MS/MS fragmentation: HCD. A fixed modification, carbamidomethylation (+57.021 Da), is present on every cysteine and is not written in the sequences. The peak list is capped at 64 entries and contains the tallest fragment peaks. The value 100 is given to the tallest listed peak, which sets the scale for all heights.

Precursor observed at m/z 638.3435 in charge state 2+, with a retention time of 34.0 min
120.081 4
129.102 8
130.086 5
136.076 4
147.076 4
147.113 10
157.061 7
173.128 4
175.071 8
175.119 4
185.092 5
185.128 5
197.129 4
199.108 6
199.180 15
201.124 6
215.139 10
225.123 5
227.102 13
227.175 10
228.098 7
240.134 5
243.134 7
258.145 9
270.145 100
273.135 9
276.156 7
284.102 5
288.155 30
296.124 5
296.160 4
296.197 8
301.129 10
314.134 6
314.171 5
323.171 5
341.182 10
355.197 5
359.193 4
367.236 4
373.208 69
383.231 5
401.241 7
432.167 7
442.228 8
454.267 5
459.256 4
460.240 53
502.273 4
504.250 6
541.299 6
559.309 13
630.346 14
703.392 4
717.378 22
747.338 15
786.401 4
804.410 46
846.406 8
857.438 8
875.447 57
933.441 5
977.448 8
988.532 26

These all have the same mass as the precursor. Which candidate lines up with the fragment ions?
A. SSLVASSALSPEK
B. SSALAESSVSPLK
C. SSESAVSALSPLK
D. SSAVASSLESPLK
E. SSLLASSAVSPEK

SSLLASSAVSPEK, listed as E.

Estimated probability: 0.99
What each peak is: y1-H2O = 129.102; y1-NH3 = 130.086; a2 = 147.076; y1 = 147.113; b2-H2O = 157.061; int SL-CO = 173.128; b2 = 175.071; int SP = 185.092; int LA = 185.128; int PE-CO = 199.108; int LL-CO = 199.180; int SL = 201.124; int PE = 227.102; int LL = 227.175; y2-H2O = 258.145; b3-H2O = 270.145; y2 = 276.156; b3 = 288.155; int SPE-H2O = 296.124; int SPE = 314.134; y3-H2O = 355.197; y7²⁺ = 359.193; y3 = 373.208; b4-H2O = 383.231; b4 = 401.241; y4-H2O = 442.228; b5-H2O = 454.267; y4 = 460.240; b6-H2O = 541.299; b6 = 559.309; y6 = 630.346; b8 = 717.378; y8-H2O = 786.401; y8 = 804.410; y9-H2O = 857.438; y9 = 875.447; y10 = 988.532